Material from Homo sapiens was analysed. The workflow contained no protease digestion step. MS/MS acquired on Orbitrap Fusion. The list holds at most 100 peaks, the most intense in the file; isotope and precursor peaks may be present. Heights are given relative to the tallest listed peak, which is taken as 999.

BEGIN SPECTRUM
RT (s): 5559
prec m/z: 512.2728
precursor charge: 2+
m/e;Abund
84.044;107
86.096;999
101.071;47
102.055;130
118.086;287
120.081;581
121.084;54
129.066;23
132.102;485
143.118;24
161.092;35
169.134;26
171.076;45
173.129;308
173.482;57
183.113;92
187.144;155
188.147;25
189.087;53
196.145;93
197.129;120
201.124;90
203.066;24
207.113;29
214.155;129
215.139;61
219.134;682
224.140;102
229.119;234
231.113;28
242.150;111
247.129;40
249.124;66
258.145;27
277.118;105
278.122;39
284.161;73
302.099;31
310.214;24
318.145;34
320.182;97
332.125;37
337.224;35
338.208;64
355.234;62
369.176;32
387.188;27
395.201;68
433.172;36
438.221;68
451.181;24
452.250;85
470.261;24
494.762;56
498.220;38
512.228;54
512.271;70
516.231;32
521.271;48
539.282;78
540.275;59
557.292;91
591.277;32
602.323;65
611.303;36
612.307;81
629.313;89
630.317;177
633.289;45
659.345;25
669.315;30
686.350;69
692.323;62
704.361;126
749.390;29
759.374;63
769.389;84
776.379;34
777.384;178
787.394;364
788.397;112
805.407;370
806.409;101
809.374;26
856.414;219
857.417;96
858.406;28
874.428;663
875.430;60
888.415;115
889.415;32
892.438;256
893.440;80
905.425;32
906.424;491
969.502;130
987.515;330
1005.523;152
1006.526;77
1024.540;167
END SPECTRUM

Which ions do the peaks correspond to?
y1 +I at 132.102 | y2 +S at 219.134 | y3 +T at 320.182 | y6 +DSF at 669.315 | b2 +QL at 242.150 | b3 +I at 355.234 | b4 +D at 470.261 | b5 +S at 557.292 | b6 +F at 704.361 | b7 +T at 805.407 | b8 +S at 892.438 | y2-H2O at 201.124 | b2-H2O at 224.140 | b3-H2O at 337.224 | b3-NH3 at 338.208 | b4-H2O at 452.250 | b5-H2O at 539.282 | b6-H2O at 686.350 | b7-H2O at 787.394 | b8-H2O at 874.428 | a1 at 101.071 | a2 at 214.155 | prec(2+) at 512.271 | TS-CO internal at 161.092 | TS-H2O internal at 171.076 | TS internal at 189.087 | DS internal at 203.066 | ID internal at 229.119 | FT-H2O internal at 231.113 | FT internal at 249.124 | DSFT internal at 451.181 | Imm-Q-NH3 at 84.044 | Imm-L/I at 86.096 | Imm-F at 120.081 | Imm-F isotope at 121.084 | b7-H2O isotope at 788.397 | b7 isotope at 806.409 | b8-H2O isotope at 875.430 | b8 isotope at 893.440

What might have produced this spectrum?
QLIDSFTSI (0.99)
Probable second peptide in the scan: TIEDGIFEV/2 at m/z 511.76, with y1 at 118.086 | b2 at 215.139 | y2 at 247.129 | b5 at 516.231 | b6 at 629.313 | b7 at 776.379 | b8 at 905.425